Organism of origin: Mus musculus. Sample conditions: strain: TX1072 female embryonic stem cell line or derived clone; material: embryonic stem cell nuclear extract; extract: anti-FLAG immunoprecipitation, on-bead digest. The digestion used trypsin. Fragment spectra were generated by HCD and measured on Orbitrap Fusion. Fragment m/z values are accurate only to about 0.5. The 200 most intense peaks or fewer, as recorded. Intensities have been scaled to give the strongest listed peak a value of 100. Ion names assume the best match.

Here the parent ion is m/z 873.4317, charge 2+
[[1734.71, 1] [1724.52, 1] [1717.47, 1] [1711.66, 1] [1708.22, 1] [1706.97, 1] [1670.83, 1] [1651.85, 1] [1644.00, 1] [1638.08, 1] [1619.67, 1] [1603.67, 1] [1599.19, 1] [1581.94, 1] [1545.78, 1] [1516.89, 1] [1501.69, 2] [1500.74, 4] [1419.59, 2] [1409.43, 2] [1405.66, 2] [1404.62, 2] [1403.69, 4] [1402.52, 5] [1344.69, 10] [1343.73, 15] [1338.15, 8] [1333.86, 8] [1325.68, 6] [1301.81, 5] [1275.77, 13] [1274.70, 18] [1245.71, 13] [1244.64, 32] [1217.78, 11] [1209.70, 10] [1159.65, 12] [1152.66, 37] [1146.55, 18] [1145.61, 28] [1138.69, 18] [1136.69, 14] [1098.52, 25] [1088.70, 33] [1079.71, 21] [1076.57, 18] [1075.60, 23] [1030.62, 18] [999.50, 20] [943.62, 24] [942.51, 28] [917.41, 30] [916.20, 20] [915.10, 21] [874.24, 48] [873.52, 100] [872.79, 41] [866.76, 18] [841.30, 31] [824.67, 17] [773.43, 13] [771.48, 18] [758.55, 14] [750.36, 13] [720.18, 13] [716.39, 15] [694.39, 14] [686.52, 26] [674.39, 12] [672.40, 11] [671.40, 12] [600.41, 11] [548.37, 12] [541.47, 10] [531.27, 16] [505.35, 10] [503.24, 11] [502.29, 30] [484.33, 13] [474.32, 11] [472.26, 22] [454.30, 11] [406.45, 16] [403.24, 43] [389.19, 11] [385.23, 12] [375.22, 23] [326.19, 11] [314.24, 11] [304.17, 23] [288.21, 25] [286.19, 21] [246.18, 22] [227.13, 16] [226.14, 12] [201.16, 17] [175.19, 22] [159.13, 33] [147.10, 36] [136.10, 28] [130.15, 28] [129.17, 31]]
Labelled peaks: 147.10: y1 +Q, 246.18: y2 +V, 375.22: y3 +E, 472.26: y4 +P, 917.41: y8, 1030.62: y9 +I, 1145.61: y10 +D, 1244.64: y11 +V, 1343.73: y12 +V, 1545.78: y14 +CV, 773.43: y14++, 201.16: b2 +VT, 304.17: b3 +C, 403.24: b4 +V, 502.29: b5 +V, 716.39: b7 +VD, 1159.65: b11, 1274.70: b12 +D, 686.52: b13++ +P, 1500.74: b14 +E, 129.17: y1-H2O, 454.30: y4-H2O, 1325.68: y12-H2O, 286.19: b3-H2O, 385.23: b4-H2O, 484.33: b5-H2O, 1581.94: b15-H2O, 474.32: a5, 503.24: b5 isotope, 1146.55: y10 isotope, 1245.71: y11 isotope, 1275.77: b12 isotope, 1344.69: y12 isotope, 1501.69: b14 isotope
Best candidate: VTCVVVDISKDDPEVQ - 99%
PTMs: none | Formula: C74H124N18O28S | Share of listed intensity explained: 37% | Cleavages seen: 12 of 15 | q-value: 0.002 | Peptide ends: one end was not made by the enzyme